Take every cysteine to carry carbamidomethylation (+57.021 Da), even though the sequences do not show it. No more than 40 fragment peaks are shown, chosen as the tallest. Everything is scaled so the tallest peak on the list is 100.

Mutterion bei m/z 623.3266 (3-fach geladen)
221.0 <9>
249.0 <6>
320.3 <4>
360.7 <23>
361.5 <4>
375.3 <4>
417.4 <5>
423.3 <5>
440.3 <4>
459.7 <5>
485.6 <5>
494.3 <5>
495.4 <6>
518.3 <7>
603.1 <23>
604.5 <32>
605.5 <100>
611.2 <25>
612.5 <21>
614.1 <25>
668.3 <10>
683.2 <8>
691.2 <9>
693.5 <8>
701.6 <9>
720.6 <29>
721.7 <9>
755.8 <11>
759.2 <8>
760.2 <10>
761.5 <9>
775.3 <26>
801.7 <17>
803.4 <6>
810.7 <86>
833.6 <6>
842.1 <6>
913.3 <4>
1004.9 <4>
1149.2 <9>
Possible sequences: {"TFAYTNHTVLPEALER[Label:13C(6)]": "fairly confident, 90%"}
Precursor mass error: +0.4 ppm
Share of listed intensity explained: 42%
Bond coverage: 7 of 15
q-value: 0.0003
Species: Homo sapiens
Measured neutral mass: 1866.958 Da
Order not shown by the fragments: T1-F2, T5-V9, P11-E12, L14-R16
Assignments:
y(3): 423.3
y(4): 494.3
y(6): 720.6
y(6) 2+: 360.7
y(7): 833.6
y(7) 2+: 417.4
y(12) 2+: 693.5
y(13) 2+: 775.3
y(14) 2+: 810.7
b(2): 249.0
b(3): 320.3
b(9) 2+: 518.3
y(14)-H2O 2+: 801.7
b(8)-H2O 2+: 459.7
a(2): 221.0
y(6) iso1: 721.7

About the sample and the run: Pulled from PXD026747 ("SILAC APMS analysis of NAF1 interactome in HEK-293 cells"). This sample is of Homo sapiens origin. Affinity purification of GFP-tagged H/ACA RNP proteins (NAF1, NHP2, GAR1) from inducible HEK293 cells with SILAC labelling against control cells without the tagged protein. The aim is to map the interactome and the assembly intermediates of box H/ACA RNPs. Recorded for this sample: strain: Flp-In T-REx 293; material: cells; time: 3 h induction. Enzyme: trypsin. Run on LTQ Orbitrap Elite. Low-resolution MS/MS; allow 0.5 m/z on fragment masses.